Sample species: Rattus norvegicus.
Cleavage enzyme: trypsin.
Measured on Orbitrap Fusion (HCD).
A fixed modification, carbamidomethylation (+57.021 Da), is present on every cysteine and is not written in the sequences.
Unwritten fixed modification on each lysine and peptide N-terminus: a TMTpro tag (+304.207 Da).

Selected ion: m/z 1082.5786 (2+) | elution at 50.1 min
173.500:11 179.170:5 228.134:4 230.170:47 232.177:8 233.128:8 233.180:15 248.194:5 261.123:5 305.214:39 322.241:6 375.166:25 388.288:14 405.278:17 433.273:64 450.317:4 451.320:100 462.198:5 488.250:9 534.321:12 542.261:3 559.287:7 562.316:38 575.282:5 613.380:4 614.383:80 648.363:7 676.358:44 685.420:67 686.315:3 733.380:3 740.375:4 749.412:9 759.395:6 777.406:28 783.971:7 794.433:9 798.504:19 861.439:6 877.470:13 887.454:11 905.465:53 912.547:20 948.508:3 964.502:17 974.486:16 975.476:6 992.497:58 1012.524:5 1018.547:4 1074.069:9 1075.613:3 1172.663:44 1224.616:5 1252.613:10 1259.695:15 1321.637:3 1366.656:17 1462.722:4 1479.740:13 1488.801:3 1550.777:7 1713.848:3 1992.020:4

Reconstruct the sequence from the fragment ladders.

The precursor appears at m/z 1082.5786 with charge 2+; its neutral mass is 2163.143 Da.

Start at 19.018 (water plus a proton) and follow the y series from the C-terminus:
y1 451.320: +432.302 = K(+304.21)
y2 614.383: +163.063 = Y
y3 685.420: +71.037 = A
y4 798.504: +113.084 = L/I
y5 912.547: +114.043 = N
y6 1075.613: +163.066 = Y
y7 1172.663: +97.050 = P
y8 1259.695: +87.032 = S
y10 1488.801: +229.106 = perhaps Q + T (order unknown)
Intact peptide (MH+) less the final y ion: 675.35 = a stretch of undetermined residues

Beginning at a proton (1.007), read the b ions from the N-terminus:
b1 433.273: +432.266 = Q with the terminal +304.21
b2 562.316: +129.043 = E
b3 676.358: +114.042 = N
b4 777.406: +101.048 = T
b5 905.465: +128.059 = Q
b6 992.497: +87.032 = S
b8 1252.613: +260.116 = perhaps L/I + M(+15.99), or P + Y (order unknown)
b9 1366.656: +114.043 = N
b10 1479.740: +113.084 = L/I
b11 1550.777: +71.037 = A
b12 1713.848: +163.071 = Y
MH+ - H2O - last b ion: 432.29 = K(+304.21)

Spectrum assigned to QENTQSPYNLAYK (calc. 2163.146 Da). The ladders do not distinguish L from I.

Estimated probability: 99%
Annotated peaks:
- 451.320: y1+
- 614.383: y2+
- 685.420: y3+
- 798.504: y4+
- 912.547: y5+
- 1075.613: y6+
- 1172.663: y7+
- 1259.695: y8+
- 1488.801: y10+
- 433.273: b1+
- 562.316: b2+
- 676.358: b3+
- 777.406: b4+
- 905.465: b5+
- 992.497: b6+
- 1252.613: b8+
- 1366.656: b9+
- 1479.740: b10+
- 1550.777: b11+
- 1713.848: b12+
- 759.395: b4-H2O+
- 887.454: b5-H2O+
- 974.486: b6-H2O+
- 975.476: b6-NH3+
- 1462.722: b10-NH3+
- 405.278: a1+
- 534.321: a2+
- 648.363: a3+
- 749.412: a4+
- 877.470: a5+
- 964.502: a6+
- 1224.616: a8+
- 1074.069: prec-NH3++
- 228.134: NL internal
- 233.128: PY-CO internal
- 261.123: PY internal
- 375.166: PYN internal
- 462.198: SPYN internal
- 488.250: PYNL internal
- 559.287: PYNLA internal
- 305.214: tag ion